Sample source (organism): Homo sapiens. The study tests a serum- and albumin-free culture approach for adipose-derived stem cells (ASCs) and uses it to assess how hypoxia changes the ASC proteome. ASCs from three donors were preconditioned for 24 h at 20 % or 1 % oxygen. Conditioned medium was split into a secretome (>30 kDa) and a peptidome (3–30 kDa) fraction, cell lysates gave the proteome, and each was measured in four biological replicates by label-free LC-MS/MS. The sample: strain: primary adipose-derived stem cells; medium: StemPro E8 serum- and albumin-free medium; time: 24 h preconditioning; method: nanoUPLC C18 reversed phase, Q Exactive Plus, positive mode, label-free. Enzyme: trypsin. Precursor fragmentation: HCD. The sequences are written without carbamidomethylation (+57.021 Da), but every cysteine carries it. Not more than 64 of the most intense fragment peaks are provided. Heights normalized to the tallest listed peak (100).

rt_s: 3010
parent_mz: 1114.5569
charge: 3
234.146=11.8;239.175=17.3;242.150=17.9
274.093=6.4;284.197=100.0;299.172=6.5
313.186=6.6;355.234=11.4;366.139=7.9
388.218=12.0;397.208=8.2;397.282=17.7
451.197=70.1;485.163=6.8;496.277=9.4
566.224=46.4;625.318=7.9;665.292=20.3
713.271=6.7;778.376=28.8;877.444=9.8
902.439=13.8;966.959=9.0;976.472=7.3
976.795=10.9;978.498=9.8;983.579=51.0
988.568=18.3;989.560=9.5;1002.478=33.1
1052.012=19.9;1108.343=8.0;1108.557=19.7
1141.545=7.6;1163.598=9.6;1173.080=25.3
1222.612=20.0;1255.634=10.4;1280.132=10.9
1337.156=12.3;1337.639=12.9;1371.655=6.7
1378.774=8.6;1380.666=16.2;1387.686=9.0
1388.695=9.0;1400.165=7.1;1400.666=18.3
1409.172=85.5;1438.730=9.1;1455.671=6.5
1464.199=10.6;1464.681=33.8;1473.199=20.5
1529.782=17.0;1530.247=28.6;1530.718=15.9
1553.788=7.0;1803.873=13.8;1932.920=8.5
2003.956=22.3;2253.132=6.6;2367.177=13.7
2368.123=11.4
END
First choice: AVILQGSNDVELVAEGNSRFTYTVLVDGCSK
Assignment confidence: 99%
Formula: C144H233N39O50S; Calculated monoisotopic mass: 3340.6609 Da; Share of listed intensity explained: 67%; Bonds covered: 21 of 30; Protein: Collagen alpha-2(I) chain (COL1A2, P08123); Location: 1289-1319; Species: Homo sapiens; Order not fixed by the main ion series: A1-I3, G16-T21, G28-C29, S30-K31
Fragment matches: 234.146 y2 | 242.150 internal-LQ | 284.197 b3 | 299.172 internal-LQG | 355.234 internal-ILQ | 397.282 b4 | 451.197 y4 | 566.224 y5 | 665.292 y6 | 778.376 y7 | 877.444 y8 | 902.439 y16^2+ | 966.959 y17^2+ | 978.498 y9 | 1002.478 y18^2+ | 1052.012 y19^2+ | 1108.557 y20^2+ | 1141.545 y10 | 1173.080 y21^2+ | 1222.612 y22^2+ | 1280.132 y23^2+ | 1337.156 y24^2+ | 1371.655 y12-18 | 1380.666 y25^2+ | 1400.165 y26-18^2+ | 1400.666 y26-17^2+ | 1409.172 y26^2+ | 1464.199 y27-18^2+ | 1464.681 y27-17^2+ | 1473.199 y27^2+ | 1803.873 y16 | 1932.920 y17 | 2003.956 y18